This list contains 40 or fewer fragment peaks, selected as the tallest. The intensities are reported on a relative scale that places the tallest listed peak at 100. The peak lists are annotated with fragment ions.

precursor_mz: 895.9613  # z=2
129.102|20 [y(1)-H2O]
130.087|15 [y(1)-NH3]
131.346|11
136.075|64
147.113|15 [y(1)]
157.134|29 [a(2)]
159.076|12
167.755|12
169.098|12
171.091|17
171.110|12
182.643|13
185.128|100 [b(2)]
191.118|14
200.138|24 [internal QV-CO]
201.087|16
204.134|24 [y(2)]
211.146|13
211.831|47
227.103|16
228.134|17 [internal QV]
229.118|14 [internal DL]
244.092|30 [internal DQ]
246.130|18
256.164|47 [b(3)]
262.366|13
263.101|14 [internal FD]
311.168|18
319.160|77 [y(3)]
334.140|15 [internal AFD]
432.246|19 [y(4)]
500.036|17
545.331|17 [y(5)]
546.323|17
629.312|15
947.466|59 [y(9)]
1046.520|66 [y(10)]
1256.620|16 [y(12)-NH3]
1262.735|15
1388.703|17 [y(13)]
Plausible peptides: {"LAAFDQVVTADDLIDGK": "99%"}
Modified residues: none | Formula: C79H127N19O28 | Calculated monoisotopic mass: 1789.9098 Da | Precursor error: -1.0 ppm | Intensity explained: 63% | Backbone bonds with an ion: 10 of 16 | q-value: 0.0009 | Precursor neutral mass: 1789.908 Da | Stretches of unproven order: L1-A2, D5-V7, T9-D12

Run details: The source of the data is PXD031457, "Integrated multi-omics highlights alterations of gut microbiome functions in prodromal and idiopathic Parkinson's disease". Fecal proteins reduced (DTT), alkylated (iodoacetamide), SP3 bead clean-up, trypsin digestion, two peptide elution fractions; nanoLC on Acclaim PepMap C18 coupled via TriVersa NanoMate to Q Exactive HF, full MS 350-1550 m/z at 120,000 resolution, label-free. Sample conditions: organism: human gut metagenome; material: feces. Digested with trypsin. Instrument for these spectra: Q Exactive HF.